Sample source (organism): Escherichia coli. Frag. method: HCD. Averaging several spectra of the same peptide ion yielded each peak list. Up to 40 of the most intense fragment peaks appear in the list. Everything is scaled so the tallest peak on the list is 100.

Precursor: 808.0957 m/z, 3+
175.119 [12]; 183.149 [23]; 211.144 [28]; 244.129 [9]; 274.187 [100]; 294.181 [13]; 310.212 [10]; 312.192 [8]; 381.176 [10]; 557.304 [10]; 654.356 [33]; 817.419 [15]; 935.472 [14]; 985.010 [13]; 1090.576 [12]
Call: AATPLVSAEVRENPGIYPPADVR 90%
Elemental formula: C107H172N30O34
Explained intensity: 96%
Bond coverage: 8 of 22
Assigned peaks: 175.119 (y_1 +R); 274.187 (y_2 +V); 557.304 (y_5 +PAD); 654.356 (y_6 +P); 817.419 (y_7 +Y); 935.472 (y_17(2+)); 985.010 (y_18(2+) +V); 244.129 (b_3 +AAT); 183.149 (int PL-CO); 211.144 (int PL); 294.181 (int TPL-H2O); 310.212 (int PLV); 312.192 (int TPL); 381.176 (int PPAD)